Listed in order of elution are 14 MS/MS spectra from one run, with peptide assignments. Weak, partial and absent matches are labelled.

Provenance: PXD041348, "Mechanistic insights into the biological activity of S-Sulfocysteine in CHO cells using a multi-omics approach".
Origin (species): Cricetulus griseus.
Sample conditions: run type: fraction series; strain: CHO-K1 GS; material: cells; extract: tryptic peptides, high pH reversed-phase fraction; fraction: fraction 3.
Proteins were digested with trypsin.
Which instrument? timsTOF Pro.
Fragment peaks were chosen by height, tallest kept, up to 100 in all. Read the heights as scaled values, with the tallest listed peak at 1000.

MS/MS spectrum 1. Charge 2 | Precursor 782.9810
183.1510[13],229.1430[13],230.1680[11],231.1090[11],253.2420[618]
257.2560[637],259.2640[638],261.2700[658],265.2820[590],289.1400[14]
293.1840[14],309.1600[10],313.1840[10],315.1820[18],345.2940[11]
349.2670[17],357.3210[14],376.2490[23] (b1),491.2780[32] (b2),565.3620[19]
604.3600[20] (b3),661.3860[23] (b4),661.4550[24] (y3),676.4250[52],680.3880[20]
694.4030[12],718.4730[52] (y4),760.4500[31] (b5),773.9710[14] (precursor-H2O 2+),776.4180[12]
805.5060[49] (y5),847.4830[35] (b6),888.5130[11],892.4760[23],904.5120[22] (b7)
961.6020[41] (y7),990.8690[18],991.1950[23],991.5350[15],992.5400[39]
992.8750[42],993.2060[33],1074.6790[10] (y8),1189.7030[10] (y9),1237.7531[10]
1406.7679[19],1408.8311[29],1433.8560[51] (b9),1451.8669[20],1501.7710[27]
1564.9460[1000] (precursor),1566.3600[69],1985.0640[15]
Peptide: [+304.2071]-ADIGVSGPK[+304.2071]L (90%)
From protein: Neuroblast differentiation-associated protein AHNAK isoform X20 (Ahnak, A0A9J7GVT0)
Taxon: Cricetulus griseus
Order not fixed by the main ion series: P8-K9

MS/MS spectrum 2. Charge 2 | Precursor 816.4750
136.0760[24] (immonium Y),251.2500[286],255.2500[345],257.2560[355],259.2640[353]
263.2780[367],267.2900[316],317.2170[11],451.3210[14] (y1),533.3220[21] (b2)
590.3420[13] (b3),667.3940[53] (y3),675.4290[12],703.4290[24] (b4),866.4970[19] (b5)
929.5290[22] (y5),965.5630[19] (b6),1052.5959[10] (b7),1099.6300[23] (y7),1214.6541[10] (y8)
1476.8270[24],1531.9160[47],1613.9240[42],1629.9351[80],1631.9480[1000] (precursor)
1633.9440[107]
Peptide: [+304.2071]-LDGIYVSEK[+304.2071] (90%)
Order not fixed by the main ion series: none

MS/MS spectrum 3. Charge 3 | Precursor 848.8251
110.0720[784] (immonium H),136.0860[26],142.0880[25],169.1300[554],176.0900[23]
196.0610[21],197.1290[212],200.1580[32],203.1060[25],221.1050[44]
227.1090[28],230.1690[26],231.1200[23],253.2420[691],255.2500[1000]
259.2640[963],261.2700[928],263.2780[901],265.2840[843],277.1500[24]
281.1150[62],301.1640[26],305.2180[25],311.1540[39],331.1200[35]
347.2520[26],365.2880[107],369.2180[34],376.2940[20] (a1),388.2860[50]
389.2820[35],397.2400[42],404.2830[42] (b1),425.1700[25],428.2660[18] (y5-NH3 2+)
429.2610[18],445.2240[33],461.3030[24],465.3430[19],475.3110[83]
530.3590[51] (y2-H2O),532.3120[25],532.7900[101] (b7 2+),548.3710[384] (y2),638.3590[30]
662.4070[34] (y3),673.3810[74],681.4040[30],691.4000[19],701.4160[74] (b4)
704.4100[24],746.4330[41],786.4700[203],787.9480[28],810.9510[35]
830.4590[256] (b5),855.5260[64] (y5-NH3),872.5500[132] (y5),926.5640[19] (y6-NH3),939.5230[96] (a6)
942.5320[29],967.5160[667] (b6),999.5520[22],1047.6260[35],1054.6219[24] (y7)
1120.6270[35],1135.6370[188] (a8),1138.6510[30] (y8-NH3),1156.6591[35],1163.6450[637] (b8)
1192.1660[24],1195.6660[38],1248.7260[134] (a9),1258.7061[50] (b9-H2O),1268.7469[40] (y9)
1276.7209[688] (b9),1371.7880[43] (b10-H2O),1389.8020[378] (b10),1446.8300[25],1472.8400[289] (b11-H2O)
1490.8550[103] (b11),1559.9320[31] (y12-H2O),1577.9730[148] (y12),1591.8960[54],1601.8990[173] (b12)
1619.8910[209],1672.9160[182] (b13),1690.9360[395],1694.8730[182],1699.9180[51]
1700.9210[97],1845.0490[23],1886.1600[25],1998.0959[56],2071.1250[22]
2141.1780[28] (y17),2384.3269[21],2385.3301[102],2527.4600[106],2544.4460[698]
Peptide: [+304.2071]-VAPEEHPVLLTE[-18.0106]APLNPK[+304.2071] (60%) / [+304.2071]-VAPEEHPVLLT[-18.0106]EAPLNPK[+304.2071] (30%) / none of these (10%)
Too few site-determining ions to place the modification firmly.

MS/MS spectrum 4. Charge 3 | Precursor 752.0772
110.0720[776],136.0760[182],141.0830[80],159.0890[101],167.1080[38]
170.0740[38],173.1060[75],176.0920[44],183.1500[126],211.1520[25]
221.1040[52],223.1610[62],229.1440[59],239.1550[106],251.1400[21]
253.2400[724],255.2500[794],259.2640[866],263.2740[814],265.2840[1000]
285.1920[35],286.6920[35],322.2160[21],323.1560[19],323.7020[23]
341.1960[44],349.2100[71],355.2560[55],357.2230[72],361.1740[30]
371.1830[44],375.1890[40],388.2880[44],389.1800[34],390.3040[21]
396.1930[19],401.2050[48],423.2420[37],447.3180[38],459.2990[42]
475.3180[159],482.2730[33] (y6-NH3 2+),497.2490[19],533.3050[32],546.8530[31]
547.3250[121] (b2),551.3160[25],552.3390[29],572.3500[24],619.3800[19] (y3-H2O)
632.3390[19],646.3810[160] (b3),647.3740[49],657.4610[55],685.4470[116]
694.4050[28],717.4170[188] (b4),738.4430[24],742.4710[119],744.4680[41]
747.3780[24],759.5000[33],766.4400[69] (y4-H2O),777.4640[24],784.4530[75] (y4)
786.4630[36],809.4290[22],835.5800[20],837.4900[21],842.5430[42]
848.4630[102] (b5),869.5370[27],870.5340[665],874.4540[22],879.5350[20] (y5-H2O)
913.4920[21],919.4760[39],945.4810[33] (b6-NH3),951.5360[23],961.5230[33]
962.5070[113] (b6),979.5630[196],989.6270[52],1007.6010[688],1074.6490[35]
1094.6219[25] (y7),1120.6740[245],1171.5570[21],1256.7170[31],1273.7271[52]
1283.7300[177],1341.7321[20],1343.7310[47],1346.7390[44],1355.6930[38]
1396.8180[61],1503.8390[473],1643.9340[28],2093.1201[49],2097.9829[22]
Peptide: [+304.2071]-NQVAMNPTNT[-18.0106]IFDAK[+304.2071] (25%) / [+304.2071]-NQVAMNPT[-18.0106]NTIFDAK[+304.2071] (10%) / none of these (65%)
Too few site-determining ions to place the modification firmly.

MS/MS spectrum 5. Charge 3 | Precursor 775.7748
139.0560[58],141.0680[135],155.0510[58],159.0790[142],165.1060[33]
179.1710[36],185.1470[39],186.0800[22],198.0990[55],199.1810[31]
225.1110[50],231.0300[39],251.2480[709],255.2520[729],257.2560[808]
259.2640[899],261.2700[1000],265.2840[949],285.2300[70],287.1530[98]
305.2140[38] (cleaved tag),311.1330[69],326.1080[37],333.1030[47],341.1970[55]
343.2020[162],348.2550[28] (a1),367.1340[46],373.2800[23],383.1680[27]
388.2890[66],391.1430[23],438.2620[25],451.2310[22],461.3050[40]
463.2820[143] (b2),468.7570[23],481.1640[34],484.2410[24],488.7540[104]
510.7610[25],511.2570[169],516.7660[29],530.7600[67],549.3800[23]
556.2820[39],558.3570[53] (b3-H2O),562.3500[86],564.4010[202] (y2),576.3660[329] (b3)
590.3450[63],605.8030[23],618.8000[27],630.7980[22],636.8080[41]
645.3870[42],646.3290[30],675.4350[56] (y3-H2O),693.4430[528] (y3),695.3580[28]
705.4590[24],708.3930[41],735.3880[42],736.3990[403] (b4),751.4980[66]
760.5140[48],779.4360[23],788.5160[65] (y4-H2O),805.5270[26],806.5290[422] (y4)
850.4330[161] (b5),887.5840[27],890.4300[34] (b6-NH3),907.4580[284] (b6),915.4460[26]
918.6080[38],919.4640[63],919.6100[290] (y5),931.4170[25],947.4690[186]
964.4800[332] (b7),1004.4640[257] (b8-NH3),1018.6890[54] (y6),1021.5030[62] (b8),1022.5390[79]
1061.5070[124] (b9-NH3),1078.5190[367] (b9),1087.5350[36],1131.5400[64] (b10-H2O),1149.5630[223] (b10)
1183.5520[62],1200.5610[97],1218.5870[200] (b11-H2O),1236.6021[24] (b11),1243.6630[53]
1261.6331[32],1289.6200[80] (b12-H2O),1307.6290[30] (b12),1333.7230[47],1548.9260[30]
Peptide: [+304.2071]-ASIC[+57.0215]NGGGGASAVLIEK[+304.2071]L (99%)
Order not fixed by the main ion series: A1-S2, K17-L18

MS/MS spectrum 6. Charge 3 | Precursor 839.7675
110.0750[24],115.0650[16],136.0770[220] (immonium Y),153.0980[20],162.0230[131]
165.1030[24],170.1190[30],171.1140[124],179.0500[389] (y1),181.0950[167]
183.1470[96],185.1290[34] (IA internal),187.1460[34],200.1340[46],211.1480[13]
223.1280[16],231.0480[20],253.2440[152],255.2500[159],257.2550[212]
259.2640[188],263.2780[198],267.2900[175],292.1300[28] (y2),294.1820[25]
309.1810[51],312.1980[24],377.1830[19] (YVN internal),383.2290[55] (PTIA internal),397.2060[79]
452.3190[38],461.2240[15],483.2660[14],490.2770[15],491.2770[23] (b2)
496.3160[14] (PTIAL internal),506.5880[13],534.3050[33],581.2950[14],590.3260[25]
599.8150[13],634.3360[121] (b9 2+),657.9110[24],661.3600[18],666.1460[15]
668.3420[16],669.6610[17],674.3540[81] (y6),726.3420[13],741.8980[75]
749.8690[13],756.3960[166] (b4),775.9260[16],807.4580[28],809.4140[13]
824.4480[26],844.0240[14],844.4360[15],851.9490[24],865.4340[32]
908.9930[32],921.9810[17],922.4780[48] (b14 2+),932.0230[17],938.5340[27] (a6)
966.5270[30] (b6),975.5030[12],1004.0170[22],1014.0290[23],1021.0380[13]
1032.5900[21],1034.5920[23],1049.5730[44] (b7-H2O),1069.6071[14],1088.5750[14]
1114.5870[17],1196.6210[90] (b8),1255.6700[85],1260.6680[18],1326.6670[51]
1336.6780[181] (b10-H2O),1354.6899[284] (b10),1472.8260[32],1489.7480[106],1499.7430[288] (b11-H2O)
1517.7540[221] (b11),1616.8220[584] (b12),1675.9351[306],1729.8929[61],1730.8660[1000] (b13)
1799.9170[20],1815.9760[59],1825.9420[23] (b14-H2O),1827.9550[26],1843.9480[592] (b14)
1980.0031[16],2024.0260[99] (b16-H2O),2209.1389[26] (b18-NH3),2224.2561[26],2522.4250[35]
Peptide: [+304.2071]-ADHQPLTEASYVNLPTIALC[+57.0215] (99%)
Order not fixed by the main ion series: A1-D2, H3-Q4, P5-L6, T7-E8, P15-A18

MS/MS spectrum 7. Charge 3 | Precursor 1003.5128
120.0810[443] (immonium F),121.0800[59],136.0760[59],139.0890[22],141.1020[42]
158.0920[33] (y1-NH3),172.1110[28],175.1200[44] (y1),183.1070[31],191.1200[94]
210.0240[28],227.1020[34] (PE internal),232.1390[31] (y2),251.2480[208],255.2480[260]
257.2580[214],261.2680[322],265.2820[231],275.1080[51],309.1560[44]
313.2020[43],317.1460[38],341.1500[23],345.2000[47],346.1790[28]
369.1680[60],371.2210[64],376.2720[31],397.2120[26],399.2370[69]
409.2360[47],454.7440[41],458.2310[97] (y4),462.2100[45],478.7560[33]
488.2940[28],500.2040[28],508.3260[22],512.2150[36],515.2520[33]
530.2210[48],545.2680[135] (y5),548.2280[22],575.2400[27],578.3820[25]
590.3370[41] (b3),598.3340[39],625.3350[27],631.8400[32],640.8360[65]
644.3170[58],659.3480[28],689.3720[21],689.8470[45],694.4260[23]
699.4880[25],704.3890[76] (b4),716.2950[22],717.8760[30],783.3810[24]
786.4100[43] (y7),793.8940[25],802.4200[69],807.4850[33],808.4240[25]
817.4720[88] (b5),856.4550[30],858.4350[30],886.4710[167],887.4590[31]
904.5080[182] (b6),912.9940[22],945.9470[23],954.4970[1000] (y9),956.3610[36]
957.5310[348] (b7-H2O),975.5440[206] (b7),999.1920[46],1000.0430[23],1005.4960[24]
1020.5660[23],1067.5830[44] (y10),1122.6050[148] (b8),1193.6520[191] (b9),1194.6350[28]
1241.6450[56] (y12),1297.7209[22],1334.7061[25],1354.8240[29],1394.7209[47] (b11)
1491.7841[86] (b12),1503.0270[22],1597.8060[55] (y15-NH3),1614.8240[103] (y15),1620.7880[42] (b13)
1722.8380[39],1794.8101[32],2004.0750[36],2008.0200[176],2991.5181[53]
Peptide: [+304.2071]-AVDNLSAFASNPEFSSIPAQISPEGR (99%)
From protein: Talin 1 (Tln1, A0A8C2QN44)
Protein positions: 1568-1593
Taxon: Cricetulus griseus
Order not fixed by the main ion series: A1-D3, S10-N11, P18-A19, Q20-I21, P23-E24

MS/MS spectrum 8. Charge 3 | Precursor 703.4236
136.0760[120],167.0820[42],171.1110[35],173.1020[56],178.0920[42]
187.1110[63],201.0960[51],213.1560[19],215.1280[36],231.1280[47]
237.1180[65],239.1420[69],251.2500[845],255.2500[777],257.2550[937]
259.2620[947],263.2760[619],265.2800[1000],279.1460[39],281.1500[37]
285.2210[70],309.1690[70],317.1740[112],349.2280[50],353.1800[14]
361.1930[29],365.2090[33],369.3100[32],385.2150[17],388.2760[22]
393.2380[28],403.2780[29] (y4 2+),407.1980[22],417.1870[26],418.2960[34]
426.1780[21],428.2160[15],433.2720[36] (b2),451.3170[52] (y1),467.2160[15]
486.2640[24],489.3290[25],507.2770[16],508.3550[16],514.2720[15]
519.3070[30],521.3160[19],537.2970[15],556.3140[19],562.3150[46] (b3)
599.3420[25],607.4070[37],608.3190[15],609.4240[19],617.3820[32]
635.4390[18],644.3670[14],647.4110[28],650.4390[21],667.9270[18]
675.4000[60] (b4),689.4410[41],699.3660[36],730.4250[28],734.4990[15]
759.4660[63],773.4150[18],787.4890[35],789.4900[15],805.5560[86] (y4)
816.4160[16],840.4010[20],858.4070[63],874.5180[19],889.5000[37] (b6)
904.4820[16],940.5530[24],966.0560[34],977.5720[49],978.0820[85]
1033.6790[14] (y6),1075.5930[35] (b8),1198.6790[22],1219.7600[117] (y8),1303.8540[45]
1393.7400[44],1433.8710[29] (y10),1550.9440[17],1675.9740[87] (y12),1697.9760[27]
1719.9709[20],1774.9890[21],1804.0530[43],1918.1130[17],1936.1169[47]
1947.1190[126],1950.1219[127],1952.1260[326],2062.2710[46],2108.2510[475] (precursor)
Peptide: [+304.2071]-GAELVDSVLDVVRK[+304.2071] (40%) / none of these (60%)

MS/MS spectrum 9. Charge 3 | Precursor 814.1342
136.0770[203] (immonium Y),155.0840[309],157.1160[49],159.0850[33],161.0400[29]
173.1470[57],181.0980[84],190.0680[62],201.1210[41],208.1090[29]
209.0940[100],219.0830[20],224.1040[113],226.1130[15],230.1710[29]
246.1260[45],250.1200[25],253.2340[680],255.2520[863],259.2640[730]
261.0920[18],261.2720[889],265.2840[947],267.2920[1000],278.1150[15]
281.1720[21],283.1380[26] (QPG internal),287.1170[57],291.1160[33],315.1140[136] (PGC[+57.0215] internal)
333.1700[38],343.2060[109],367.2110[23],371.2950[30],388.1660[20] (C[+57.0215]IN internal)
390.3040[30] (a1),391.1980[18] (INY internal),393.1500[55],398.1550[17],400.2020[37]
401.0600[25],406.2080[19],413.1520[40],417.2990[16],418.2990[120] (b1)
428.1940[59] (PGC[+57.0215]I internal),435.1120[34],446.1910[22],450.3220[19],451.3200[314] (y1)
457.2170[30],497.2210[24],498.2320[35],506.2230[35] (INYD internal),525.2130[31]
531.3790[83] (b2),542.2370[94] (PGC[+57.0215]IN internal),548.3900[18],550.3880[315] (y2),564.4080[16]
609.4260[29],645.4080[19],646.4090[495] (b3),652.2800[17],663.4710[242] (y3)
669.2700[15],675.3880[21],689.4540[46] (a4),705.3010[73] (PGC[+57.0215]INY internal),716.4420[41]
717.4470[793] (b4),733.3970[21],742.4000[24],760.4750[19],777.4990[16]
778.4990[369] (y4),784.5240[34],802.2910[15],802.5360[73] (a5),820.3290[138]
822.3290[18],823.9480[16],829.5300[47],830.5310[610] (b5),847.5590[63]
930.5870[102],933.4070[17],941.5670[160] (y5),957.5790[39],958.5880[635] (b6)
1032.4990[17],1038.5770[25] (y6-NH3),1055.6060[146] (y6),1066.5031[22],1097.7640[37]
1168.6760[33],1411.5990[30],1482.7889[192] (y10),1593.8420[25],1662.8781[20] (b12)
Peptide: [+304.2071]-LIDAIQPGC[+57.0215]INYDLVK[+304.2071] (99%)
Order not fixed by the main ion series: P7-I10

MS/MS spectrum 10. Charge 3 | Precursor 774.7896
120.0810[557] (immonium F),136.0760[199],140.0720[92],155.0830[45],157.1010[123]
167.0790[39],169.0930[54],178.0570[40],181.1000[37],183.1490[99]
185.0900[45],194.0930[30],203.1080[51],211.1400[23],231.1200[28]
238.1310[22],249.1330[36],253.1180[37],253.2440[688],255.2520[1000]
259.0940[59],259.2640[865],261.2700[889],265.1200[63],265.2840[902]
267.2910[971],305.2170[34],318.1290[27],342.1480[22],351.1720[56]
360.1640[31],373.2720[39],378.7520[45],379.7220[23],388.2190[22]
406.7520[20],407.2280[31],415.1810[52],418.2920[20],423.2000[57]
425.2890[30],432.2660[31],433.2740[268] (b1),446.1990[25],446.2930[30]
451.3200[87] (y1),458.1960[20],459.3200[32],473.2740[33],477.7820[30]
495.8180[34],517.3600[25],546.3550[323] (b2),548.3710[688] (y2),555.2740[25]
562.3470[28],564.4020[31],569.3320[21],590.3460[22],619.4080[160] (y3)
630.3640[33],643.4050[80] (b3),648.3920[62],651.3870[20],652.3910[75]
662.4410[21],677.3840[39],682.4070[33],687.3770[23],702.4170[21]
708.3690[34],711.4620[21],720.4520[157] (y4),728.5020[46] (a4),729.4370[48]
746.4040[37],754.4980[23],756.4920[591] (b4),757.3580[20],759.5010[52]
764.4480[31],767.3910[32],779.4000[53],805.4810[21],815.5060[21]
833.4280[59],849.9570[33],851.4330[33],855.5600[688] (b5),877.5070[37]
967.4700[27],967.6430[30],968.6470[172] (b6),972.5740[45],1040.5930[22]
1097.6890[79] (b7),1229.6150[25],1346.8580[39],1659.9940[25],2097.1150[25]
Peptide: [+304.2071]-QLPLVIEFTEQTAPK[+304.2071] (99%)
Order not fixed by the main ion series: F8-Q11

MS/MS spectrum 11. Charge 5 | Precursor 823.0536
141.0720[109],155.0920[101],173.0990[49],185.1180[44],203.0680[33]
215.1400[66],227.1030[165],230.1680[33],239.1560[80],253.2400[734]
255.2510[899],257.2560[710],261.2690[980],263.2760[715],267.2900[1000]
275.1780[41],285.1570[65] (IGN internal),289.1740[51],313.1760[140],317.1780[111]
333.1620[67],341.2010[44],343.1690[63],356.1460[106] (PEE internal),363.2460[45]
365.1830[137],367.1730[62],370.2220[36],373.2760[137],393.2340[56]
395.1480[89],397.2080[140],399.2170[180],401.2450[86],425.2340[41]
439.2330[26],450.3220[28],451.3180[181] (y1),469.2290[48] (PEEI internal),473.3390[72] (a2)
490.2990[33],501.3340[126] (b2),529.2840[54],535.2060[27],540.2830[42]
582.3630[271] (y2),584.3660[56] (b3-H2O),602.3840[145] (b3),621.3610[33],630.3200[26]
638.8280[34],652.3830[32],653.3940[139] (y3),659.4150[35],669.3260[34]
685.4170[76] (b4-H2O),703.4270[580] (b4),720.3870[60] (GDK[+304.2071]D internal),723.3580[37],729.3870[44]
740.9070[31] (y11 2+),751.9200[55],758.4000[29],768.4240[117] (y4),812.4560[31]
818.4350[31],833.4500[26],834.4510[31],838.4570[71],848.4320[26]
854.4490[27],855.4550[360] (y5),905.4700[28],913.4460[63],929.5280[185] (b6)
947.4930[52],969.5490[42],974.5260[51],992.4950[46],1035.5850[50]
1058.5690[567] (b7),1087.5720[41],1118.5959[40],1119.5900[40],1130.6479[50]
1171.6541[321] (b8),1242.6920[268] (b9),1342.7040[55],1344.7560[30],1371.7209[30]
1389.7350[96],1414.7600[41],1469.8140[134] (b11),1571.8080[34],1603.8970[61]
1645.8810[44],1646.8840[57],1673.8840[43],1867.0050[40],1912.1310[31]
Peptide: [+304.2071]-PVTTPEEIAQVATISANGDK[+304.2071]DIGNIISDAMK[+304.2071] (90%)
Order not fixed by the main ion series: P1-V2, P5-E6, Q10-V11, A12-K20, D21-I26

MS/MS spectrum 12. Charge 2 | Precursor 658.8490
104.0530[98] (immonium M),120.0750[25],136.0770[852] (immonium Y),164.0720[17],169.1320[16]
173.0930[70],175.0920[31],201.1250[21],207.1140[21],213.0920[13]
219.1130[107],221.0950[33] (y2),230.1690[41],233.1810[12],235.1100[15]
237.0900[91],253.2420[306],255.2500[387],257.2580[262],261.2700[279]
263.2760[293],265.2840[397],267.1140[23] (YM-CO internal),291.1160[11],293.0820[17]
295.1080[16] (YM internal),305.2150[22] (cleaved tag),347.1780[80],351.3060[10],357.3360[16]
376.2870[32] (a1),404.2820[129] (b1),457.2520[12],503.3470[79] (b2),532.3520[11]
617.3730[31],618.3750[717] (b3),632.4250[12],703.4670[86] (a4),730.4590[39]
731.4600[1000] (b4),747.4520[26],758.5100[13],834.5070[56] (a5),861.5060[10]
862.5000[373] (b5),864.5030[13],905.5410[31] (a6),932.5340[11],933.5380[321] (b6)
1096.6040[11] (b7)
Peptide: [+304.2071]-VVDLMAYMA (99%)
Order not fixed by the main ion series: M8-A9

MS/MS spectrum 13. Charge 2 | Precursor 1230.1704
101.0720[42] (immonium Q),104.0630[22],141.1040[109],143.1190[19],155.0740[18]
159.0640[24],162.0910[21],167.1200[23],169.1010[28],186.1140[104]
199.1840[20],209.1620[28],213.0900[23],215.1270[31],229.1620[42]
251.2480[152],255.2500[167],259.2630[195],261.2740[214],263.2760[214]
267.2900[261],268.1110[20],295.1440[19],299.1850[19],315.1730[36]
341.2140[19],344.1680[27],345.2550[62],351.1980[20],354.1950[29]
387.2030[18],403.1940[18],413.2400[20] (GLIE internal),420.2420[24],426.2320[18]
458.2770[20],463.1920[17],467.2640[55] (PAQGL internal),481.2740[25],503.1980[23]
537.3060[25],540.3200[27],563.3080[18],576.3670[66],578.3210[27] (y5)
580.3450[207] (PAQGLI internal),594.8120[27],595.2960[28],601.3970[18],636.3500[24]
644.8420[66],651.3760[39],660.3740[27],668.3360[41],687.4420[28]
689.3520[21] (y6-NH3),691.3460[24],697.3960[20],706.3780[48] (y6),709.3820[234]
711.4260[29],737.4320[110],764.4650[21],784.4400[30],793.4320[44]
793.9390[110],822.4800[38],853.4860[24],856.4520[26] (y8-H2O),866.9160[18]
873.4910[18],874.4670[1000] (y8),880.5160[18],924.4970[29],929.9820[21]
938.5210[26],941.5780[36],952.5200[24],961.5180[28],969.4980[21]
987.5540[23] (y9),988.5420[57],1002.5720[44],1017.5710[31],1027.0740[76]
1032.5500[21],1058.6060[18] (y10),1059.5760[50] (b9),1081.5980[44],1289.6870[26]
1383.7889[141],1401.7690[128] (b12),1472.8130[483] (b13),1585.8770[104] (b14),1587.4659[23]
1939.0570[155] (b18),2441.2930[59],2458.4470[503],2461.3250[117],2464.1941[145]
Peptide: [+304.2071]-GPGLGSTQGQTIALPAQGLIEF (90%)
Order not fixed by the main ion series: G1-G9, Q10-I12, P15-A16, L19-F22

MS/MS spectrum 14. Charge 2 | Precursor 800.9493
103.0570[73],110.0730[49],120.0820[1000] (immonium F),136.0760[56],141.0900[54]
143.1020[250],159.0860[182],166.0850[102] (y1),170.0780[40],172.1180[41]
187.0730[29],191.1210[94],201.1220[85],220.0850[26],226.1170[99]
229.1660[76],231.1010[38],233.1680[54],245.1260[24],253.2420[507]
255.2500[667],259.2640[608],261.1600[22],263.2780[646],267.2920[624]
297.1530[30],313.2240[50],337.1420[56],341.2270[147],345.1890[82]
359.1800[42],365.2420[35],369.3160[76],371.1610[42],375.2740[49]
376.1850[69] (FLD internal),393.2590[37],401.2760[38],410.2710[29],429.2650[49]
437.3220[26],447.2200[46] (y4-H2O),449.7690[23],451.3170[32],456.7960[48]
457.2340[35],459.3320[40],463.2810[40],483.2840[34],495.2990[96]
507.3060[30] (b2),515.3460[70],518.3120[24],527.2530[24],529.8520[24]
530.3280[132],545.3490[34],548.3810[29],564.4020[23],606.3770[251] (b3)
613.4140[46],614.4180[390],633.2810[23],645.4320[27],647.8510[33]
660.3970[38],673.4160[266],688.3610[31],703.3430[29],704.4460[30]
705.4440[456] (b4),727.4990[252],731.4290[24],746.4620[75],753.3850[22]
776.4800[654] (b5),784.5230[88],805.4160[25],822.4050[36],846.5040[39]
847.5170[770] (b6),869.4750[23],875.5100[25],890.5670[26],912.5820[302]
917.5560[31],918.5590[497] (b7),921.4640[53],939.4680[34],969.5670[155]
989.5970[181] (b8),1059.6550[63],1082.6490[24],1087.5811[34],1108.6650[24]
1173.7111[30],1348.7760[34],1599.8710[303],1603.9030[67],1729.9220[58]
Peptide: [+304.2071]-TTVVAAAAFLDAF (99%)
From protein: Protein MTSS 1 isoform X8 (Mtss1, A0A9J7K083)
Protein positions: 46-58
Taxon: Cricetulus griseus
Order not fixed by the main ion series: T1-T2, F9-A12